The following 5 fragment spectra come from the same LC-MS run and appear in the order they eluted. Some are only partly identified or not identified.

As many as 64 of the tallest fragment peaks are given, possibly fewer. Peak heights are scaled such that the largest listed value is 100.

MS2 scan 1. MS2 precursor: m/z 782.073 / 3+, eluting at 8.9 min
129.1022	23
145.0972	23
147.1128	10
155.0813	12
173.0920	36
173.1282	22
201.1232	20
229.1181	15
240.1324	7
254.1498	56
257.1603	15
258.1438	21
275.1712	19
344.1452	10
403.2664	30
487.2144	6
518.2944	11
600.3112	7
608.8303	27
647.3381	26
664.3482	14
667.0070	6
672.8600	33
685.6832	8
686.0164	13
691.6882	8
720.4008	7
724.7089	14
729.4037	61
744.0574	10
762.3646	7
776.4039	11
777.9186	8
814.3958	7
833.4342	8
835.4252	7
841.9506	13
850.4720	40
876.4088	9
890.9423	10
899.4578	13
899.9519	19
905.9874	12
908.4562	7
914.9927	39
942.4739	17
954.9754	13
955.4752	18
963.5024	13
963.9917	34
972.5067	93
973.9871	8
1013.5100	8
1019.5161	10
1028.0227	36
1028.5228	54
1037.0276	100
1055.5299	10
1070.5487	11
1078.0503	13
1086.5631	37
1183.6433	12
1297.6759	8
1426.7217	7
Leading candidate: no confident match

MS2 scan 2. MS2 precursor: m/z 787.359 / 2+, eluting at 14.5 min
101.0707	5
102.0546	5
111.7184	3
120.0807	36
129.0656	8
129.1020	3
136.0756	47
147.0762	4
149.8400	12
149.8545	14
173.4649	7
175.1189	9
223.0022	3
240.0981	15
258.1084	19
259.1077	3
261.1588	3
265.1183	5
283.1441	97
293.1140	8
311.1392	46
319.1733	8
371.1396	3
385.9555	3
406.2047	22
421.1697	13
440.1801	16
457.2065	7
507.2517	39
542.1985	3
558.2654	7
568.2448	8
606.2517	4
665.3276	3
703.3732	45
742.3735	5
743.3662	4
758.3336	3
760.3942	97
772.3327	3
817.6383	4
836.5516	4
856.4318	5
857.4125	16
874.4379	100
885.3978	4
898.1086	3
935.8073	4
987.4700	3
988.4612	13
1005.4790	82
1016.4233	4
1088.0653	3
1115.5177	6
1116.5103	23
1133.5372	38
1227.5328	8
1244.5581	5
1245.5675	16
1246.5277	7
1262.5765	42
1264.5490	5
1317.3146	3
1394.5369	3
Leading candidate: no reliable match

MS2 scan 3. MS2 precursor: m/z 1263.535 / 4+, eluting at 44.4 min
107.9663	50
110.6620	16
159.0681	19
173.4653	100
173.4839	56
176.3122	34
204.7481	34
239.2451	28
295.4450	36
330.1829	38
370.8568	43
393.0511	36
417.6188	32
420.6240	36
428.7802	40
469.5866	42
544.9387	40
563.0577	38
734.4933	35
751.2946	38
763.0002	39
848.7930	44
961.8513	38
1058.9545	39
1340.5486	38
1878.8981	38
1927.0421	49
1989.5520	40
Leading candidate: unidentified

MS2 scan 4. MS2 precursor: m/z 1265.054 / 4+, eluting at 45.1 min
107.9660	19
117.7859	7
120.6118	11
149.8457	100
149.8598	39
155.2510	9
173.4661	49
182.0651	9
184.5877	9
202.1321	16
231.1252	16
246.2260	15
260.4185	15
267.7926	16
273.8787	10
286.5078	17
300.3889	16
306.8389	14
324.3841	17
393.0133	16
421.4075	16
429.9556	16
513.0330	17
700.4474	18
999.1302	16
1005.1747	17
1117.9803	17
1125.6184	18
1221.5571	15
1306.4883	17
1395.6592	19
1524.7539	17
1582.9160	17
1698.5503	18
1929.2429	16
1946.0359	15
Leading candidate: no confident match

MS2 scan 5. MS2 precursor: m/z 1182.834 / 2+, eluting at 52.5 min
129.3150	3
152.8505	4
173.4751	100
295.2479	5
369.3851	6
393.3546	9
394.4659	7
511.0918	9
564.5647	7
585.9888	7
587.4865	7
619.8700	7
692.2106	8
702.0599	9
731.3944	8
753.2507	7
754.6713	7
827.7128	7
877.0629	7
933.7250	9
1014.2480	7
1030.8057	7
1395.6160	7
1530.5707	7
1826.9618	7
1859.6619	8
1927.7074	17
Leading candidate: no reliable match

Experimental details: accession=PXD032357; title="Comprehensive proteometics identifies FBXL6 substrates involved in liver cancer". The analysed material came from Mus musculus. Conditions of this sample: material: liver tissue; health: normal tissue. Enzyme: trypsin. Instrument = Orbitrap Fusion; fragmentation = HCD.